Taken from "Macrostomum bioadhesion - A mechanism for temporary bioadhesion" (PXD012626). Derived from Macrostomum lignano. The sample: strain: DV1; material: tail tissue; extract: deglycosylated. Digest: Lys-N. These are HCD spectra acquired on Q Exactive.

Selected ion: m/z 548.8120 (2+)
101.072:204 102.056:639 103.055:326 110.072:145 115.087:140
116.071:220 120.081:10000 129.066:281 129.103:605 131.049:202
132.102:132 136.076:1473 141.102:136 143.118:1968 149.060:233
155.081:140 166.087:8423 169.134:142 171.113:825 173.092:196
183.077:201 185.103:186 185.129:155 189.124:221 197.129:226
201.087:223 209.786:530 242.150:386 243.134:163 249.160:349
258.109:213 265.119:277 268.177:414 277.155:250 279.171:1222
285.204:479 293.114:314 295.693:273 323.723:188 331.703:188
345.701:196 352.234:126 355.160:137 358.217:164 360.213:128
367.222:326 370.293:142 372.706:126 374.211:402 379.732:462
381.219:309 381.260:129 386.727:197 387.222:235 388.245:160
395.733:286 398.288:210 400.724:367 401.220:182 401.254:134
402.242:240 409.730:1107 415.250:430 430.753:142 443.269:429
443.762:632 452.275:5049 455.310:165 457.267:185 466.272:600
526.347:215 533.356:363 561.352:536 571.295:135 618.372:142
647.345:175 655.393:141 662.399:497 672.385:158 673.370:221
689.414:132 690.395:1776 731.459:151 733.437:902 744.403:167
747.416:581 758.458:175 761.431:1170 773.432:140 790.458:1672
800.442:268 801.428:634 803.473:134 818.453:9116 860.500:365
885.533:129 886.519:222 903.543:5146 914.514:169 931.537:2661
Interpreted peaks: 101.072 is internal-AG-CO, 102.056 is E immonium, 120.081 is F immonium, 129.066 is internal-AG, 136.076 is Y immonium, 143.118 is internal-GL-CO, 166.087 is y1, 171.113 is internal-GL, 173.092 is internal-EA-CO, 183.077 is internal-EA-H2O, 201.087 is internal-EA, 242.150 is internal-AGL, 249.160 is internal-IY-CO, 258.109 is internal-EAG, 265.119 is internal-YE-CO, 268.177 is b2-NH3, 277.155 is internal-IY, 279.171 is y2, 285.204 is b2, 293.114 is internal-YE, 345.701 is b5(2+), 370.293 is a3, 372.706 is b6-NH3(2+), 381.219 is b6(2+), 381.260 is b3-NH3, 398.288 is b3, 400.724 is b7-H2O(2+), 401.220 is b7-NH3(2+), 409.730 is b7(2+), 457.267 is b8-H2O(2+), 466.272 is b8(2+), 533.356 is a4, 561.352 is b4, 662.399 is a5, 672.385 is b5-H2O, 673.370 is b5-NH3, 690.395 is b5, 733.437 is a6, 744.403 is b6-NH3, 761.431 is b6, 790.458 is a7, 800.442 is b7-H2O, 801.428 is b7-NH3, 818.453 is b7, 903.543 is a8, 914.514 is b8-NH3, 931.537 is b8
Matches:
1. KRIYEAGLF: 0.99
Mods: none; Calculated mass: 1095.6077 Da; Mass error: +1.6 ppm; Explained intensity: 77%; Backbone bonds with an ion: 7 of 8; Neutral mass: 1095.609 Da